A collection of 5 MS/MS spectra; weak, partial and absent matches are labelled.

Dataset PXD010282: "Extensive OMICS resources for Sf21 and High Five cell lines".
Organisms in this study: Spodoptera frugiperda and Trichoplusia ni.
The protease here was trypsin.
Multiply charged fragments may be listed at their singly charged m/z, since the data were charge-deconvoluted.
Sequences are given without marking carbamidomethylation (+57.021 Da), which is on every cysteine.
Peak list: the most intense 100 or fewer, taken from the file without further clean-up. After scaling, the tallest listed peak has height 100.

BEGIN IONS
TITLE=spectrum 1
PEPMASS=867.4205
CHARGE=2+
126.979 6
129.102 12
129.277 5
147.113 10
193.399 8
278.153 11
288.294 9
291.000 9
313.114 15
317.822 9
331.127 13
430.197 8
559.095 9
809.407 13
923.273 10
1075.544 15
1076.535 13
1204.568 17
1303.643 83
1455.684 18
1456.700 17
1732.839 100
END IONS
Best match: DGTGVVEFLRHEDMK selected as M+1
Probability: 99%
Alternatives: none close
Elemental formula: C74H117N21O25S | Calculated monoisotopic mass: 1731.8250 Da | Matched intensity: 81% | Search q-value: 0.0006
Peak annotations: 129.102 [y1-H2O], 147.113 [y1], 278.153 [y2], 313.114 [b4-H2O], 331.127 [b4], 430.197 [b5], 809.407 [y14++], 1075.544 [y8], 1204.568 [y9], 1303.643 [y10], 1455.684 [b13], 1456.700 [b13 isotope], 1732.839 [precursor]

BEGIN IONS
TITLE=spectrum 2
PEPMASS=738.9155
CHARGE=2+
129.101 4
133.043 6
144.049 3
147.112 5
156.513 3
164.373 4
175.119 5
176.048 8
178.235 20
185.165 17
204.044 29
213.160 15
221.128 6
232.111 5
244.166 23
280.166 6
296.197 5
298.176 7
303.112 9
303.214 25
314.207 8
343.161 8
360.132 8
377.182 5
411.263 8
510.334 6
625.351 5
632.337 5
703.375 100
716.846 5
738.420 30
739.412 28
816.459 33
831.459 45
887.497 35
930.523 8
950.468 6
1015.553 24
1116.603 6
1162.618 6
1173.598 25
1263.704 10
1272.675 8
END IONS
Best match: IVTFQALPTSDKR selected as M+1
Probability: 99%
Alternatives: none close
Elemental formula: C66H110N18O20 | Calculated monoisotopic mass: 1474.8144 Da | Matched intensity: 45% | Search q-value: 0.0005 | Source protein: Phosphatidylinositol 4-phosphate 3-kinase C2 domain-containing subunit alpha isoform X1 (LOC113507614, A0A7E5X1F8) | Position in protein: 1282-1294
Peak annotations: 175.119 [y1], 185.165 [a2], 213.160 [b2], 296.197 [b3-H2O], 303.214 [y2], 314.207 [b3], 377.182 [int. TFQ], 632.337 [y11++], 703.375 [y6], 816.459 [y7], 887.497 [y8], 1015.553 [y9], 1162.618 [y10]

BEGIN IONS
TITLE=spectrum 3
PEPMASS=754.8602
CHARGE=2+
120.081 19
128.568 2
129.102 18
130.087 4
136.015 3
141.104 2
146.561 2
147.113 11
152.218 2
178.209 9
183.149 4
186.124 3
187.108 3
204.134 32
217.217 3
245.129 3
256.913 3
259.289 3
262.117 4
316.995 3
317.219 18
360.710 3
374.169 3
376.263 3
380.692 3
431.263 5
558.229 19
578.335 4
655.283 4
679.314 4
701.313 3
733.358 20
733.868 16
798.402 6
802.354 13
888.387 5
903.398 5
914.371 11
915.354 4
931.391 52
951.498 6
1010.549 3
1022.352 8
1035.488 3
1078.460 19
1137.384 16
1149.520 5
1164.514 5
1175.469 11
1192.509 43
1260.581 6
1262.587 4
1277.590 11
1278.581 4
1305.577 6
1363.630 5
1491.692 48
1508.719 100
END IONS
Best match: (+43.01)-DRNEPFEFNLGK
Probability: 50%
Alternatives: none close
Peak annotations: 120.081 [F immonium], 129.102 [y1-H2O], 130.087 [y1-NH3], 147.113 [y1], 186.124 [y2-H2O], 187.108 [y2-NH3], 204.134 [y2], 245.129 [int. PF], 262.117 [int. FN], 317.219 [y3], 431.263 [y4], 558.229 [b4], 578.335 [y5], 655.283 [b5], 802.354 [b6], 903.398 [a7], 914.371 [b7-NH3], 931.391 [b7], 951.498 [y8], 1078.460 [b8], 1164.514 [a9], 1175.469 [b9-NH3], 1192.509 [b9], 1277.590 [a10], 1305.577 [b10], 1508.719 [precursor]

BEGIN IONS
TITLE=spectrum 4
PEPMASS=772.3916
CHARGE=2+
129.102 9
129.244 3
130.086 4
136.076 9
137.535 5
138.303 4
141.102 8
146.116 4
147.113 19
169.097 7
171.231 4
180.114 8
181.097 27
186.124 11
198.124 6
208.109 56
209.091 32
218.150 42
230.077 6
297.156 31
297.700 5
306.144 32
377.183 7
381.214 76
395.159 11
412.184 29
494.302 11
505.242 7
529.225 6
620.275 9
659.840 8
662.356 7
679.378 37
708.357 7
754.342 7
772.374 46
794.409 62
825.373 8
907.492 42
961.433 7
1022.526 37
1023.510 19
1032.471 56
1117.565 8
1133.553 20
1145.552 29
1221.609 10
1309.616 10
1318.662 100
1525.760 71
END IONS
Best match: QPPAQDLN(+0.98)NAIYAK
Probability: 98%
Alternatives: none close
Elemental formula: C68H106N18O23 | Calculated monoisotopic mass: 1542.7678 Da | Matched intensity: 77% | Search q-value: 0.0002 | Source protein: Protein lingerer-like (LOC113503108, A0A7E5WKS7) | Position in protein: 845-858
Peak annotations: 129.102 [y1-H2O], 130.086 [y1-NH3], 136.076 [Y immonium], 141.102 [int. PA-CO], 147.113 [y1], 169.097 [int. PA], 198.124 [a2], 208.109 [b2-H2O], 209.091 [b2-NH3], 218.150 [y2], 230.077 [int. N(+0.98)N], 297.156 [int. PAQ], 306.144 [b3-NH3], 377.183 [b4-NH3], 381.214 [y3], 412.184 [int. PAQD], 494.302 [y4], 505.242 [b5-NH3], 620.275 [b6-NH3], 659.840 [y12++], 662.356 [y6-NH3], 679.378 [y6], 708.357 [y13++], 794.409 [y7], 907.492 [y8], 961.433 [b9-H2O], 1022.526 [y9], 1032.471 [b10-H2O], 1133.553 [y10-NH3], 1145.552 [b11-H2O], 1221.609 [y11], 1309.616 [b12-NH3], 1318.662 [y12]

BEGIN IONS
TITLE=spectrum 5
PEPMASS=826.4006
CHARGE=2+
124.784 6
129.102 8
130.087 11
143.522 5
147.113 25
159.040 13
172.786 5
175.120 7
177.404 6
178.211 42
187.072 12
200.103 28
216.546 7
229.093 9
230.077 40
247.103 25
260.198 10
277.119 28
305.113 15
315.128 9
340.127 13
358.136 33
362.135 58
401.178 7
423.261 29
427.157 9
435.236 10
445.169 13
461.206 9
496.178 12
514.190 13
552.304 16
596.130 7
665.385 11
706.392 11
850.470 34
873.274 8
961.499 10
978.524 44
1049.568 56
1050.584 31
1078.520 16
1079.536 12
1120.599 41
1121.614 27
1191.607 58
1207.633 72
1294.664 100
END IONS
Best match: (+43.01)-DAQSSAAQNALEYLK
Probability: 80%
Alternatives: none close
Peak annotations: 129.102 [y1-H2O], 130.087 [y1-NH3], 147.113 [y1], 159.040 [b1], 200.103 [int. AQ], 230.077 [b2], 260.198 [y2], 340.127 [b3-H2O], 358.136 [b3], 423.261 [y3], 427.157 [b4-H2O], 445.169 [b4], 514.190 [b5-H2O], 552.304 [y4], 665.385 [y5], 850.470 [y7], 961.499 [y8-NH3], 978.524 [y8], 1049.568 [y9], 1120.599 [y10], 1207.633 [y11], 1294.664 [y12]